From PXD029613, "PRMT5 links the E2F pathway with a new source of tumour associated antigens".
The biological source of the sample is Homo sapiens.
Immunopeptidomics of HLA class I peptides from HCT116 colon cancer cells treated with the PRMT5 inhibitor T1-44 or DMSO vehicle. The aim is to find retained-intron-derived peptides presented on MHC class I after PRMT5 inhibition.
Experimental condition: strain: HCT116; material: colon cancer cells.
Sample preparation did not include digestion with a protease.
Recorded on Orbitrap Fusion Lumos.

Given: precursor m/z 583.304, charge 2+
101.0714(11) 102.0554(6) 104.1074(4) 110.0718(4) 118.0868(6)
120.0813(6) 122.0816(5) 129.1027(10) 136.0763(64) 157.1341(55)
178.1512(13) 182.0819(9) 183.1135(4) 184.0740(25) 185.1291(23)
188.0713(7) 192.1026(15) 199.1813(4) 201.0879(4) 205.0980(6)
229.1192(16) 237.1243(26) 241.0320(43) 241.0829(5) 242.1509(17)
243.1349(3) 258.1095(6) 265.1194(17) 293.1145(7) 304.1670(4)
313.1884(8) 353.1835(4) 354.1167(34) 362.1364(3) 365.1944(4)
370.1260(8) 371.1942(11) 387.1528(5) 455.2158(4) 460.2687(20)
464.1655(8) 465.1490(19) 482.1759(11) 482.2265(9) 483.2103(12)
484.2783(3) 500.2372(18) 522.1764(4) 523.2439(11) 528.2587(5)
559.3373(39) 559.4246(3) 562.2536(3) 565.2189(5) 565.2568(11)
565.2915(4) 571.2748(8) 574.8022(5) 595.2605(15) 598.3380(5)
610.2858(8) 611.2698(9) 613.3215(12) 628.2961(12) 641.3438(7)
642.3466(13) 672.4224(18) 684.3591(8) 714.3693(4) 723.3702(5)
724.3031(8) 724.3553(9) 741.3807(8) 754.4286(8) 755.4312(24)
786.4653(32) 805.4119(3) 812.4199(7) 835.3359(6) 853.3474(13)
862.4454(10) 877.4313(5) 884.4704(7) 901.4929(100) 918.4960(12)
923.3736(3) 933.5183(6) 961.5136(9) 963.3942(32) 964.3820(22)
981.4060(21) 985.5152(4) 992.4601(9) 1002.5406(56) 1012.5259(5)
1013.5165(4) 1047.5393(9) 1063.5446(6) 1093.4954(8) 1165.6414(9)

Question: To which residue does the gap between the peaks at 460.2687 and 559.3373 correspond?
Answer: The gap comes to 99.0686. The residue that fits is valine (V), residue mass 99.0684.

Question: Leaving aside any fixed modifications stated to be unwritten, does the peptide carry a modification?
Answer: None to report.

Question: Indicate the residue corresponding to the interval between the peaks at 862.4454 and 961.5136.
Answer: The step is 99.0682; valine (V) has residue mass 99.0684 and matches it.

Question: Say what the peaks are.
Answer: 205.0980 -> y1 | 304.1670 -> y2 | 460.2687 -> y3 | 559.3373 -> y4 | 672.4224 -> y5 | 786.4653 -> y6 | 901.4929 -> y7 | 1002.5406 -> y8 | 265.1194 -> b2 | 862.4454 -> b7 | 961.5136 -> b8 | 884.4704 -> y7-NH3 | 985.5152 -> y8-NH3 | 362.1364 -> b3-H2O | 237.1243 -> a2 | 933.5183 -> a8 | 136.0763 -> imm Y

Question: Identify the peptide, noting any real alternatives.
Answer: YTDNLVRVW
Certainty: confident
Runners-up: nothing close

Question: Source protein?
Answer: Small ribosomal subunit protein RACK1 (RACK1, P63244), residues 302 to 310.

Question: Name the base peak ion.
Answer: m/z 901.4929 is y7: the last 7 residues (DNLVRVW), charge 1+.